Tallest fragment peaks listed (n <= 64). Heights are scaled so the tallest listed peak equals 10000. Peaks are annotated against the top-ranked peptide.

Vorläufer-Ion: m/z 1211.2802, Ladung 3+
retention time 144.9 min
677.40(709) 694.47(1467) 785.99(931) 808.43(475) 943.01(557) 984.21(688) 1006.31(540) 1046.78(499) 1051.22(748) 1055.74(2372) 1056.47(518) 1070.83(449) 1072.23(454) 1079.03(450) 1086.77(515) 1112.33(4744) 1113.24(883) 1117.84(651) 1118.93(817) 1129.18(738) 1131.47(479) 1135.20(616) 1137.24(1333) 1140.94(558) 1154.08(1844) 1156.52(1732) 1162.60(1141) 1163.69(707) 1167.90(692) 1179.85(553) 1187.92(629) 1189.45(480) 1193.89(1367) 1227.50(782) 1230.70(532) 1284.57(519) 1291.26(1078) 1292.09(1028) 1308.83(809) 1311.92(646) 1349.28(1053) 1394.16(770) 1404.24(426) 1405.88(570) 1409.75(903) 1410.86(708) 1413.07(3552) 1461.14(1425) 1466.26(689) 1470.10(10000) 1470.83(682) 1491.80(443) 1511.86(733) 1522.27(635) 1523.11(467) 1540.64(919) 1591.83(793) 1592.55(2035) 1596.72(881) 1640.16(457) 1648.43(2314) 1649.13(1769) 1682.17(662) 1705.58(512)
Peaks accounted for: [(694.47, "y6"), (808.43, "y7"), (1308.83, "y11"), (1409.75, "y12"), (1596.72, "y29++"), (1117.84, "b10"), (1230.70, "b11"), (1511.86, "b14"), (1006.31, "b19++"), (1055.74, "b20++"), (1112.33, "b21++"), (1227.50, "b23++"), (1291.26, "b24++"), (1413.07, "b26++"), (1470.10, "b27++"), (1591.83, "b29++"), (1648.43, "b30++"), (1705.58, "b31++"), (1156.52, "b32+++"), (677.40, "y6-NH3"), (1162.60, "y10-NH3 or b22++"), (1410.86, "y12 isotope")]
ID: LLTLPEHTLVLSGHGPETDVLTEQDQNPFLNGF (confidence 99%)
Chemical formula: C163H251N41O53 | Error: -0.5 ppm | Share of listed intensity explained: 53% | Cleavages seen: 16 of 32 | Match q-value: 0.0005

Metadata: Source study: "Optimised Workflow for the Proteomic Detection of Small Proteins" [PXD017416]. The sample was obtained from Bacillus subtilis subsp. subtilis str. 168. Proteolysis was carried out with trypsin. Ion dissociation was performed by CID. Expect fragment mass errors of up to 0.5 m/z.